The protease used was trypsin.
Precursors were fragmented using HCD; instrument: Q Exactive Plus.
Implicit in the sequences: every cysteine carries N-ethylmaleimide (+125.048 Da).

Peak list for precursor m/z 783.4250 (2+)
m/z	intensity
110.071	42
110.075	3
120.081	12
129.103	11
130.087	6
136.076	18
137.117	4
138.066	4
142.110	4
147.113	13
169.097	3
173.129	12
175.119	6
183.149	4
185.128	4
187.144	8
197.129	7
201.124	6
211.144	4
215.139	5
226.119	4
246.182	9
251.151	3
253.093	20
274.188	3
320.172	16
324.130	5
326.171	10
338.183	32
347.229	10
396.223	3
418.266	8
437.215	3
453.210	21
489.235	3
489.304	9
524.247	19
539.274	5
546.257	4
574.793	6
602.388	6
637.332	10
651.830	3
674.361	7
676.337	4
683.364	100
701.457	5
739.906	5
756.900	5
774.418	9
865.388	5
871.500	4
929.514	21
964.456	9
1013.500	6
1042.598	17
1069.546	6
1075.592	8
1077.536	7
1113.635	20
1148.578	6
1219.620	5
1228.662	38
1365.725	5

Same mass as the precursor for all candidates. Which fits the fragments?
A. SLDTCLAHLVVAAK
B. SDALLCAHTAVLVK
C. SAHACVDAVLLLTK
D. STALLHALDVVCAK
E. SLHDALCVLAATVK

Result: E, SLHDALCVLAATVK.

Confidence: confident, 99%
What each peak is: 110.071: imm(H) | 129.103: y_1-H2O | 130.087: y_1-NH3 | 147.113: y_1 | 173.129: a_2 | 185.128: int(AL) | 201.124: b_2 | 246.182: y_2 | 251.151: int(LH) | 253.093: int(HD) | 320.172: b_3-H2O | 324.130: int(HDA) | 338.183: b_3 | 347.229: y_3 | 418.266: y_4 | 437.215: int(LHDA) | 453.210: b_4 | 489.304: y_5 | 524.247: b_5 | 539.274: b_9++ | 574.793: b_10++ | 602.388: y_6 | 637.332: b_6 | 651.830: b_12-H2O++ | 674.361: y_12-H2O++ | 683.364: y_12++ | 701.457: y_7 | 739.906: y_13++ | 774.418: p-H2O++ | 865.388: b_7 | 929.514: y_8 | 964.456: b_8 | 1042.598: y_9 | 1077.536: b_9 | 1113.635: y_10 | 1148.578: b_10 | 1219.620: b_11 | 1228.662: y_11 | 1365.725: y_12